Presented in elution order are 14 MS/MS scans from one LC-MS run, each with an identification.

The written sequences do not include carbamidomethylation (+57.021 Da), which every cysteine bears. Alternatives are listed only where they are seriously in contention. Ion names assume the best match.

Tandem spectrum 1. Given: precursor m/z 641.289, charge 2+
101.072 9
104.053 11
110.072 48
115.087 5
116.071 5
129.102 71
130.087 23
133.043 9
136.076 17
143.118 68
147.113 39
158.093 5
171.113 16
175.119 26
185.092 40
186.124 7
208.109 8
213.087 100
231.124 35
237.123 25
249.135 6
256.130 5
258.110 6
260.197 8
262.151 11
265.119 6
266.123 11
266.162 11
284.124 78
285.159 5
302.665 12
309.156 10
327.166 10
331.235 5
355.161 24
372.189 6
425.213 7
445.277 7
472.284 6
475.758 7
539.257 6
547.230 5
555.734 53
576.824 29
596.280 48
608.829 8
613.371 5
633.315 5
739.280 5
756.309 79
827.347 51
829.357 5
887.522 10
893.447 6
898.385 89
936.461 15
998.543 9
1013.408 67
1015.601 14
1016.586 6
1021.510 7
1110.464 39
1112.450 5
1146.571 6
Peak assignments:
175.119 y1 +R
262.151 y2 +S
425.213 y3 +Y
539.257 y4 +N
596.280 y5 +G
756.309 y6 +C
827.347 y7 +A
898.385 y8 +A
1013.408 y9 +D
1110.464 y10 +P
555.734 y10^2+
171.113 b2 +AV
158.093 y1-17
739.280 y6-17
143.118 a2
185.092 internal-PD-28
213.087 internal-PD
258.110 internal-DAA
284.124 internal-PDA
355.161 internal-PDAA
133.043 immonium C(cam)
136.076 immonium Y
Peptide: AVPDAACGNYSR isolated at M+1 (99%)
Molecular formula: C52H81N17O19S; Share of listed intensity explained: 61%; Protein match: Nucleotide binding alpha beta plait (EmuJ_000852300, A0A068YF16)

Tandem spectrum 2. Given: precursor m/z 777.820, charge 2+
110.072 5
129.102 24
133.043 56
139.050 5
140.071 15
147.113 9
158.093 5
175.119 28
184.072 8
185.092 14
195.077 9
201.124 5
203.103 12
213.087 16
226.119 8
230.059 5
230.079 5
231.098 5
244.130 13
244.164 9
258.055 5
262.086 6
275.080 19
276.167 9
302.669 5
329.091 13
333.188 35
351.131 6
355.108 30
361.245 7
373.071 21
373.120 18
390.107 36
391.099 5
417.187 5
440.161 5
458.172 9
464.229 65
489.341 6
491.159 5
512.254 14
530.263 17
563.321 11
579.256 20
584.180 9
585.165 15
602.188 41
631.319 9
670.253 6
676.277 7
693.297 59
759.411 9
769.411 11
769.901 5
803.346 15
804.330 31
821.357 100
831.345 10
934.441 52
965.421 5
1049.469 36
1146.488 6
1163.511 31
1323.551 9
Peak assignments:
175.119 y1 +R
276.167 y2 +T
333.188 y3 +G
464.229 y4 +M
579.256 y5 +D
693.297 y6 +N
821.357 y7 +Q
934.441 y8 +I
1049.469 y9 +D
1163.511 y10 +N
1323.551 y11 +C
231.098 b2 +ET
158.093 y1-17
676.277 y6-17
803.346 y7-18
804.330 y7-17
1146.488 y10-17
213.087 b2-18
373.120 b3-18
602.188 b5-18
203.103 a2
230.079 internal-ND
262.086 internal-TC
275.080 internal-CN
390.107 internal-CND
491.159 internal-TCND
133.043 immonium C(cam)
Peptide: ETCNDIQNDMGTR isolated at M+1 (99%)
Molecular formula: C58H96N20O26S2; Share of listed intensity explained: 66%; Protein match: Glycogen [starch] synthase (EmuJ_001029800, A0A068YCT3)

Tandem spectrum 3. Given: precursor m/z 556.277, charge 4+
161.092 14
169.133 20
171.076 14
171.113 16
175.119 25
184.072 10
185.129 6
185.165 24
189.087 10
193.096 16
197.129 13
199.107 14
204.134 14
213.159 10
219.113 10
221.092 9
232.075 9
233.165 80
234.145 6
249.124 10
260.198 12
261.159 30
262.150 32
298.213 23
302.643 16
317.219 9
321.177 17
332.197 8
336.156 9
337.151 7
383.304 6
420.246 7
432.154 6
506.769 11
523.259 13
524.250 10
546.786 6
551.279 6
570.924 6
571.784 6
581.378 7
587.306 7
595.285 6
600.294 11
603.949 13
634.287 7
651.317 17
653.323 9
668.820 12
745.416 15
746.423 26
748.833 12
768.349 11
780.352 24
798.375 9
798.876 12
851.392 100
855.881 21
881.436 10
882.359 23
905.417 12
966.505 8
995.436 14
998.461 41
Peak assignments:
175.119 y1 +R
571.784 y9^2+
600.294 y10^2+ +G
668.820 y11^2+ +H
748.833 y12^2+ +C
798.375 y13^2+ +V
855.881 y14^2+ +D
570.924 y14^3+
905.417 y15^2+ +V
603.949 y15^3+
199.107 b2 +TP
171.113 a2
551.279 precursor-18^4+
798.876 y13^2+ M+1
Peptide: TPVIVDVCHGHEEESSIRR isolated at M+2 (99%)
Molecular formula: C92H150N30O32S; Share of listed intensity explained: 18%; Protein match: Expressed protein (EmuJ_000990300, A0A068YFT6)

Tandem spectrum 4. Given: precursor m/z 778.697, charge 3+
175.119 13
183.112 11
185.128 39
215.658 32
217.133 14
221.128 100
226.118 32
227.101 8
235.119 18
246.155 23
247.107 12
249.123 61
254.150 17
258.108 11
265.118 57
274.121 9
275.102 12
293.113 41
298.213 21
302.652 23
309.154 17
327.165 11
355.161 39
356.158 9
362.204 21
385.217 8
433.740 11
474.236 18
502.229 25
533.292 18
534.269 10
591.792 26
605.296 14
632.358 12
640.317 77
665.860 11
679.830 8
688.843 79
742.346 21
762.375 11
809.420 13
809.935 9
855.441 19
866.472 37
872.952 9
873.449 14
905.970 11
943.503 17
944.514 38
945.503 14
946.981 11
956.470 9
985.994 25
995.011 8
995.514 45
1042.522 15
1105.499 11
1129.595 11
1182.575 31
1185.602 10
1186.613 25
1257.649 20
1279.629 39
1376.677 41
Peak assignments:
175.119 y1 +R
246.155 y2 +A
605.296 y5 +TEE
742.346 y6 +H
855.441 y7 +L
956.470 y8 +T
1182.575 y10 +PE
591.792 y10^2+
1279.629 y11 +P
640.317 y11^2+
1376.677 y12 +P
688.843 y12^2+
762.375 y13^2+ +F
293.113 b2 +EY
679.830 y12-18^2+
275.102 b2-18
265.118 a2
226.118 internal-PGA
258.108 internal-GAE
355.161 internal-PGAE
502.229 internal-PGAEF
Peptide: EYYPGAEFPPPETLHTEEAR isolated at M+1 (99%)
Molecular formula: C106H149N25O35; Share of listed intensity explained: 42%; Protein match: Lysine--tRNA ligase (A0A068Y2T6)

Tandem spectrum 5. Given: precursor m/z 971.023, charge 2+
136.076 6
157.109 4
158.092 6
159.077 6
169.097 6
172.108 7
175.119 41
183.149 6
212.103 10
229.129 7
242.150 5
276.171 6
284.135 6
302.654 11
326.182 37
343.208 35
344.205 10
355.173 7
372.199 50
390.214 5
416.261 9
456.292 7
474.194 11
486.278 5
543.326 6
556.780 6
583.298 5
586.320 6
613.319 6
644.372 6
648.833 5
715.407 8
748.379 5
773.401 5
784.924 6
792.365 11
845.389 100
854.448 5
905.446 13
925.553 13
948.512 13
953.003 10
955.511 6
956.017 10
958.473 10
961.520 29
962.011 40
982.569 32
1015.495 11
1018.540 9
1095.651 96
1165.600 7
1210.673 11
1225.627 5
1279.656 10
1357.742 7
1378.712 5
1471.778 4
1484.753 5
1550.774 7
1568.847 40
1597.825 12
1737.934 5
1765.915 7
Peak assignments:
175.119 y1 +R
343.208 y3 +PA
456.292 y4 +I
543.326 y5 +S
644.372 y6 +T
715.407 y7 +A
925.553 y9 +PI
982.569 y10 +G
1095.651 y11 +L
1210.673 y12 +D
1357.742 y13 +F
1471.778 y14 +N
1568.847 y15 +P
784.924 y15^2+
159.077 b2 +AS
372.199 b4 +GR
583.298 b6 +PN
845.389 b8 +FD
958.473 b9 +L
1015.495 b10 +G
556.780 b11^2+ +P
1225.627 b12 +I
613.319 b12^2+
648.833 b13^2+ +A
1484.753 b15 +TS
1597.825 b16 +I
1765.915 b18 +PA
157.109 y1-18
158.092 y1-17
229.129 y2-17
326.182 y3-17
854.448 y16-17^2+
355.173 b4-17
1279.656 b13-17
344.205 a4
1737.934 a18
961.520 precursor-18^2+
962.011 precursor-17^2+
169.097 internal-PA
212.103 internal-PN
474.194 internal-PNFD
Peptide: ASGRPNFDLGPIATSIPAR isolated at M+1 (99%)
Molecular formula: C85H138N26O26; Share of listed intensity explained: 81%; Protein match: BRO1 domain containing protein BROX (EmuJ_000524700, A0A068Y483)

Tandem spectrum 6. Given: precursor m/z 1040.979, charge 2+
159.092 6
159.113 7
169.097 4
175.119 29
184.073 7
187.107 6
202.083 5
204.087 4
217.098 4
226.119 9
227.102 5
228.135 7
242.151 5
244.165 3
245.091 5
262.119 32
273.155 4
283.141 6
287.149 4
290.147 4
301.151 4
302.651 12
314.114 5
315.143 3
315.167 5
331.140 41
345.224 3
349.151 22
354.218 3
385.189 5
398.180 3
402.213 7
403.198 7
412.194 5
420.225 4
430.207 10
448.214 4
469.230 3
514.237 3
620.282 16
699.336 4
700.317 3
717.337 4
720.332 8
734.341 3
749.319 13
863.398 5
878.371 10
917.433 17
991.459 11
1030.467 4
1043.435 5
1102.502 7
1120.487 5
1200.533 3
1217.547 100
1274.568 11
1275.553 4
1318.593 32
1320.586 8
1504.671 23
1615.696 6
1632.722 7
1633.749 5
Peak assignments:
175.119 y1 +R
290.147 y2 +D
620.282 y5 +GCI
749.319 y6 +E
878.371 y7 +E
991.459 y8 +L
1120.487 y9 +E
1217.547 y10 +P
1318.593 y11 +T
1504.671 y12 +W
1632.722 y13 +Q
262.119 b2 +FN
349.151 b3 +S
448.214 b4 +V
863.398 b7 +QWT
1200.533 y10-17
1615.696 y13-17
245.091 b2-17
331.140 b3-18
430.207 b4-18
420.225 a4
159.113 internal-SV-28
169.097 internal-SV-18
184.073 internal-NS-18
187.107 internal-SV
202.083 internal-NS
227.102 internal-PE
228.135 internal-VQ
283.141 internal-NSV-18
287.149 internal-QW-28
301.151 internal-NSV
315.143 internal-QW
315.167 internal-SVQ
385.189 internal-WTP
469.230 internal-PELE
159.092 immonium W
Peptide: FNSVQWTPELEEGCIDR isolated at M+1 (99%)
Molecular formula: C90H134N24O31S; Share of listed intensity explained: 74%; Protein match: ADP-ribosyl cyclase/cyclic ADP-ribose hydrolase (EmuJ_001091600, A0A068YM74)

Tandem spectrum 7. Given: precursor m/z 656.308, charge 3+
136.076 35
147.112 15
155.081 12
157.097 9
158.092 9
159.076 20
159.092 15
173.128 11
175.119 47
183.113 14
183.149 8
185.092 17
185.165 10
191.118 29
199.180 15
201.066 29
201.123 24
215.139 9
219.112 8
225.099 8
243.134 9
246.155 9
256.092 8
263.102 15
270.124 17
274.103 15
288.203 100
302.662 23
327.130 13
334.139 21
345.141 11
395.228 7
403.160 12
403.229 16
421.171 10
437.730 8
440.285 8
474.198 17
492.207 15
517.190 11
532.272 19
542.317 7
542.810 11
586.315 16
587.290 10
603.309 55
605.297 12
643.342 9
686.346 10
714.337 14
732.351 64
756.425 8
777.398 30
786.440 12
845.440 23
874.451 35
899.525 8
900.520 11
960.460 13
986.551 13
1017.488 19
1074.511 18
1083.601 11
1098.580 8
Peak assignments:
175.119 y1 +R
288.203 y2 +L
403.229 y3 +D
532.272 y4 +E
603.309 y5 +A
732.351 y6 +E
845.440 y7 +I
960.460 y8 +D
1017.488 y9 +G
159.076 b2 +SA
421.171 b4 +FD
492.207 b5 +A
605.297 b6 +I
158.092 y1-17
714.337 y6-18
403.160 b4-18
474.198 b5-18
191.118 internal-AF-28
215.139 internal-IE-28
219.112 internal-AF
243.134 internal-IE
256.092 internal-GDT-18
263.102 internal-FD
274.103 internal-GDT
334.139 internal-AFD
345.141 internal-AGDT
Peptide: SAFDAIAGDTGDIEAEDLR isolated at M+1 (98%)
Molecular formula: C82H128N22O34; Share of listed intensity explained: 53%; Protein match: Family C2 unassigned peptidase (C02 family) (EmuJ_000319100, A0A068XZA3)

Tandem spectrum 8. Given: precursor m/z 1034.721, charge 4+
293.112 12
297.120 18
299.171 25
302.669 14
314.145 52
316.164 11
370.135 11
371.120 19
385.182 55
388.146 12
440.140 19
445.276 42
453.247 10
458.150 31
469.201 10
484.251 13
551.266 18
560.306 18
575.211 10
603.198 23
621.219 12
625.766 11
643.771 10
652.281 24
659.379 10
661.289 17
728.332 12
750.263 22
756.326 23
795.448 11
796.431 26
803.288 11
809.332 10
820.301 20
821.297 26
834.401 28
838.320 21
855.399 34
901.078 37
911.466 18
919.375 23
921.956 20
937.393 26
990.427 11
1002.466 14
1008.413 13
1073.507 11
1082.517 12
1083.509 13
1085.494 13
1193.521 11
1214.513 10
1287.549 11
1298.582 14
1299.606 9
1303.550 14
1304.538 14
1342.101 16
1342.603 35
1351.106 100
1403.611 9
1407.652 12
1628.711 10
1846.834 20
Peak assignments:
445.276 y5
560.306 y6 +N[Deamidated]
659.379 y7 +V
796.431 y8 +H
911.466 y9 +D
1083.509 y11 +GD
1298.582 y13 +TN
1628.711 y16 +NSE
1846.834 y18 +FA
1085.494 y21^2+ +SHV
1193.521 y23^2+ +SE
1351.106 y26^2+ +PFA
901.078 y26^3+
1407.652 y27^2+ +I
388.146 b4
838.320 b8
937.393 b9 +V
1008.413 b10 +A
1287.549 b37^3+
1342.101 y26-18^2+
1342.603 y26-17^2+
370.135 b4-18
371.120 b4-17
458.150 b5-17
621.219 b6-17
750.263 b7-17
820.301 b8-18
821.297 b8-17
919.375 b9-18
990.427 b10-18
1303.550 b13-18
1304.538 b13-17
293.112 internal-YE
299.171 internal-VAQ
314.145 internal-AQN
316.164 internal-PFA
385.182 internal-AQNA
Peptide: QSGDSYEAVAQNAIPFASESHVFANSETNGDDHVN[Deamidated]GIGAK isolated at M+1 (90%)
Molecular formula: C175H260N50O67; Share of listed intensity explained: 67%; Protein match: Alpha adducin (EmuJ_000104300, A0A087VY88)

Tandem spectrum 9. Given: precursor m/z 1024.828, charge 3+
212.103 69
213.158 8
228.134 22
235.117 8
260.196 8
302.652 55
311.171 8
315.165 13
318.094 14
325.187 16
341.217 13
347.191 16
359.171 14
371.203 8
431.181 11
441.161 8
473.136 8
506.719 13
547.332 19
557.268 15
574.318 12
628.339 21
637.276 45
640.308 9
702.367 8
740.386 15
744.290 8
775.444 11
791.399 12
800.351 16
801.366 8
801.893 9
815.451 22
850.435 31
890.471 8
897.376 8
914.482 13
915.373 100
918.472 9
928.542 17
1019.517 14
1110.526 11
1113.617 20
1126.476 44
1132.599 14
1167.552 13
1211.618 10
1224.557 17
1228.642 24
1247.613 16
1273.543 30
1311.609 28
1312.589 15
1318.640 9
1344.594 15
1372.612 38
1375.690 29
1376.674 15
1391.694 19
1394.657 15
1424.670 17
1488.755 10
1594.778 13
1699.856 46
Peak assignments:
547.332 y4
775.444 y6 +ID
890.471 y7 +D
1019.517 y8 +E
1132.599 y9 +L
1247.613 y10 +D
1375.690 y12 +GA
1488.755 y13 +L
1699.856 y15 +PN
850.435 y15^2+
371.203 b3 +RVD
557.268 b5 +AD
800.351 b7 +NE
915.373 b8 +D
506.719 b9^2+ +P
1126.476 b10 +N
1273.543 b11 +F
637.276 b11^2+
1372.612 b12 +V
897.376 b8-18
212.103 internal-PN
228.134 internal-NL
311.171 internal-VPN
325.187 internal-PNL
359.171 internal-PNF
Peptide: RVDADNEDPNFVPNLGADLEDIDRPFK isolated at M+1 (99%)
Molecular formula: C133H203N37O47; Share of listed intensity explained: 53%; Protein match: Ubiquitin-like domain-containing CTD phosphatase 1 (EmuJ_000742700, A0A068YC44)

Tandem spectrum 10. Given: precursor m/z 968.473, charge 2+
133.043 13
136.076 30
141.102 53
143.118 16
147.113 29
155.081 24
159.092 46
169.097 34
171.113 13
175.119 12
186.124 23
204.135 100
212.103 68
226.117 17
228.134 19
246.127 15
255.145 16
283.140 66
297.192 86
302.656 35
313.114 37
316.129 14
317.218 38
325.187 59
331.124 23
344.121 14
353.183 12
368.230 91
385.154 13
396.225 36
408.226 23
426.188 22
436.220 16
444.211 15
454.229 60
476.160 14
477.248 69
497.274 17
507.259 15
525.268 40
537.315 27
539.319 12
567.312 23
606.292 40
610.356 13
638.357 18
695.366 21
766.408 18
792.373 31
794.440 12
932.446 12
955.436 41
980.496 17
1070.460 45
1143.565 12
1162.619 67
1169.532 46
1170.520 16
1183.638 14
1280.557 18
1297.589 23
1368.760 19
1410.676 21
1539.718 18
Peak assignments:
147.113 y1 +K
204.135 y2 +G
317.218 y3 +I
477.248 y4 +C
606.292 y5 +E
792.373 y6 +W
955.436 y7 +Y
1070.460 y8 +D
1169.532 y9 +V
1297.589 y10 +Q
1410.676 y11 +L
1539.718 y12 +E
932.446 y16^2+
169.097 b2 +AP
226.117 b3 +G
283.140 b4 +G
396.225 b5 +I
525.268 b6 +E
638.357 b7 +L
766.408 b8 +Q
980.496 b10 +VD
1143.565 b11 +Y
186.124 y2-18
1280.557 y10-17
507.259 b6-18
141.102 a2
255.145 a4
368.230 a5
497.274 a6
610.356 a7
143.118 internal-GI-28
155.081 internal-PG
171.113 internal-GI
212.103 internal-PGG
228.134 internal-QV
316.129 internal-WE
325.187 internal-PGGI
454.229 internal-PGGIE
476.160 internal-WEC
567.312 internal-PGGIEL
133.043 immonium C(cam)
136.076 immonium Y
159.092 immonium W
Peptide: APGGIELQVDYWECIGK isolated at M+1 (99%)
Molecular formula: C87H131N21O27S; Share of listed intensity explained: 74%

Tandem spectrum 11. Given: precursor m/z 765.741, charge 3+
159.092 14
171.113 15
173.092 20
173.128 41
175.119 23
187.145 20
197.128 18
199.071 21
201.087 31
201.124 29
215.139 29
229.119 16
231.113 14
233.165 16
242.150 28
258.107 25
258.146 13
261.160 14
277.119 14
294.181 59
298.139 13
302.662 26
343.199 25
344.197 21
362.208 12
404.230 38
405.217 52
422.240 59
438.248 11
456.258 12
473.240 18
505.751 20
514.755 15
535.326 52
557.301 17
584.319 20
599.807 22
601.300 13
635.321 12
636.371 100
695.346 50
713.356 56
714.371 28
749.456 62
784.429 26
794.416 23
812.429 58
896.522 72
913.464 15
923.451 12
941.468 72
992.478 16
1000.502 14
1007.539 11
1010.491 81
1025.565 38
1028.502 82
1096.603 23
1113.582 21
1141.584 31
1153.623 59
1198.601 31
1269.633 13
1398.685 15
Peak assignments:
294.181 y2 +FK
422.240 y3 +Q
535.326 y4 +I
636.371 y5 +T
749.456 y6 +L
896.522 y7 +F
1025.565 y8 +E
1096.603 y9 +A
1153.623 y10 +G
201.087 b2 +EA
456.258 b4 +VR
713.356 b6 +EQ
812.429 b7 +V
941.468 b8 +E
1028.502 b9 +S
514.755 b9^2+
1141.584 b10 +L
1198.601 b11 +G
599.807 b11^2+
1269.633 b12 +A
635.321 b12^2+
1398.685 b13 +E
404.230 y3-18
405.217 y3-17
438.248 b4-18
695.346 b6-18
794.416 b7-18
923.451 b8-18
1010.491 b9-18
505.751 b9-18^2+
173.092 a2
784.429 a7
1000.502 a9
1113.582 a10
171.113 internal-AV
173.128 internal-SL-28
187.145 internal-LT-28
197.128 internal-LT-18
201.124 internal-SL
215.139 internal-LT
229.119 internal-VE
233.165 internal-FL-28
242.150 internal-IQ
258.107 internal-EQ
258.146 internal-SLG
261.160 internal-FL
277.119 internal-EF
343.199 internal-TIQ
344.197 internal-FLT-18
362.208 internal-FLT
Peptide: EAVREQVESLGAEFLTIQFK isolated at M+1 (99%)
Molecular formula: C103H164N26O33; Share of listed intensity explained: 87%; Protein match: NAD(P) transhydrogenase, mitochondrial (A0A068Y5L2)

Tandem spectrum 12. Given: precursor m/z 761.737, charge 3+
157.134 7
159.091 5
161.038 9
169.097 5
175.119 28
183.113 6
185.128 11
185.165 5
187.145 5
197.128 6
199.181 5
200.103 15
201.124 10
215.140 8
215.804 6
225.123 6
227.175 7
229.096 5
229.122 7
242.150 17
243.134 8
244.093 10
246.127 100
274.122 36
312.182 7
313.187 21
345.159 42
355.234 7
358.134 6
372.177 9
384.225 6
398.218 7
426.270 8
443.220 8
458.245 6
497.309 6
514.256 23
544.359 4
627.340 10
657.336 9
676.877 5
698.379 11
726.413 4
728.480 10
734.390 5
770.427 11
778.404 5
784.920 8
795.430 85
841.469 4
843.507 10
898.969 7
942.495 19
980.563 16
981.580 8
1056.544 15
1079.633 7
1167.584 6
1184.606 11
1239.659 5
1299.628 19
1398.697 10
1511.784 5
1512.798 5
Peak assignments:
175.119 y1 +R
312.182 y2 +H
443.220 y3 +M
514.256 y4 +A
627.340 y5 +I
698.379 y6 +A
795.430 y7 +P
398.218 y7^2+
942.495 y8 +F
1056.544 y9 +N
1184.606 y10 +Q
1299.628 y11 +D
1398.697 y12 +V
1511.784 y13 +L
274.122 b2 +CI
345.159 b3 +A
458.245 b4 +L
657.336 b6 +AQ
770.427 b7 +L
778.404 y7-17
1167.584 y10-17
246.127 a2
157.134 internal-IA-28
169.097 internal-PA
185.128 internal-IA
199.181 internal-LL-28
200.103 internal-AQ
227.175 internal-LL
242.150 internal-QL
244.093 internal-DQ
313.187 internal-LAQ
355.234 internal-QLL
358.134 internal-DQN
384.225 internal-ALAQ
426.270 internal-LAQL
1512.798 y13 M+1
Peptide: CIALAQLLVDQNFPAIAMHR isolated at M+2 (99%)
Molecular formula: C101H165N29O27S2; Share of listed intensity explained: 76%; Protein match: RNA helicase (EmuJ_000546900, A0A068Y0Y7)

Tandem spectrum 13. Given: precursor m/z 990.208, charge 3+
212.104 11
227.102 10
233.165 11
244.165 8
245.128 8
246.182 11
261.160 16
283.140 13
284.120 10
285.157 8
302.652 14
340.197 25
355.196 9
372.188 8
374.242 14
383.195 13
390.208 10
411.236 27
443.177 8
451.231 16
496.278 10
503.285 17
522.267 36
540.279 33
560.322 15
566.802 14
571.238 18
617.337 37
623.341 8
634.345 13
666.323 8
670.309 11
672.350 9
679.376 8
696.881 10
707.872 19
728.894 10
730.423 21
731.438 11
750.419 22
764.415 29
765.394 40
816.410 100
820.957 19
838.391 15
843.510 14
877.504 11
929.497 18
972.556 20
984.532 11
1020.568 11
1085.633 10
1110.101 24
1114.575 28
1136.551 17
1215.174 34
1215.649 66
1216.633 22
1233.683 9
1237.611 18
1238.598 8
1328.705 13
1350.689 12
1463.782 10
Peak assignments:
246.182 y2 +VK
374.242 y3 +Q
503.285 y4 +E
816.410 y7 +PSE
929.497 y8 +I
1114.575 y10 +GQ
1328.705 y12 +LT
1110.101 y20^2+
1215.174 y22^2+ +PL
283.140 b4
411.236 b5 +K
540.279 b6 +E
750.419 b8 +PL
634.345 b13^2+
707.872 b14^2+ +F
764.415 b15^2+ +L
820.957 b16^2+ +L
877.504 b17^2+ +L
1020.568 b20^2+ +TGQ
1233.683 b24^2+
522.267 b6-18
984.532 precursor-17^3+
212.104 internal-PGG
227.102 internal-EP
233.165 internal-LF-28
261.160 internal-LF
340.197 internal-PGGK
355.196 internal-KEP
372.188 internal-GGKE
443.177 internal-PSEE
571.238 internal-PSEEQ
670.309 internal-PSEEQV
Peptide: APGGKEPLPEGVLFLLLTGQIPSEEQVK with a sodium ion in place of a proton (+21.982 Da); the site is not settled (90%)
Protein match: Citrate synthase (EmuJ_001028500, A0A068YK77)

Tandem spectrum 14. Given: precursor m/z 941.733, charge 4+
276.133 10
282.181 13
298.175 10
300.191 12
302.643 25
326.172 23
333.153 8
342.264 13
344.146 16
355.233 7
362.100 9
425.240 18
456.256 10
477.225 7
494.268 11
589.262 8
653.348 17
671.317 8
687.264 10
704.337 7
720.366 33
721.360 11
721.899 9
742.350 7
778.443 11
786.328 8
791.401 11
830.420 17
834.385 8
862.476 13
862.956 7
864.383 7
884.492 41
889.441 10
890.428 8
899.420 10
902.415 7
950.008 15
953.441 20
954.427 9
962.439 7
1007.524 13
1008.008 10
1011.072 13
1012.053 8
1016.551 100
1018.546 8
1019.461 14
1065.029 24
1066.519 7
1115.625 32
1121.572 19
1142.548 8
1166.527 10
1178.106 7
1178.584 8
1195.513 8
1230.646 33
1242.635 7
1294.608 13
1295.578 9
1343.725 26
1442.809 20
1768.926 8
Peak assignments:
494.268 y4
720.366 y6 +PE
791.401 y7 +A
1016.551 y9 +PK
1115.625 y10 +V
1230.646 y11 +D
1343.725 y12 +I
1442.809 y13 +V
721.899 y13^2+
778.443 y14^2+ +I
884.492 y16^2+ +PD
950.008 y17^2+ +M
1007.524 y18^2+ +D
1065.029 y19^2+ +D
1121.572 y20^2+ +L
1178.106 y21^2+ +L
300.191 b3 +VIS
834.385 b8
962.439 b9 +Q
1019.461 b10 +G
1166.527 b11 +F
282.181 b3-18
276.133 internal-FQ
326.172 internal-PDI
333.153 internal-QGF
344.146 internal-LDD
355.233 internal-QLL
362.100 internal-DDM
425.240 internal-PDIV
653.348 internal-PDIVID
Peptide: VISMSGMQQGFQLLLDDMPDIVIDVPKAPEYVGR isolated at M+2 (99%)
Molecular formula: C167H269N41O51S3; Share of listed intensity explained: 63%; Protein match: Programmed cell death protein 4 (EmuJ_000802600, A0A068Y7G5)

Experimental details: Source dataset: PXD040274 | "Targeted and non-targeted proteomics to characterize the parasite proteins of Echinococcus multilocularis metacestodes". The sample was sourced from Echinococcus multilocularis. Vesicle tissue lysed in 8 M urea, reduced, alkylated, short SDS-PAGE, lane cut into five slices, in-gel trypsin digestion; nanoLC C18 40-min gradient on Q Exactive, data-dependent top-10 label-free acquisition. Enzyme used for proteolysis: trypsin. Fragmented using HCD.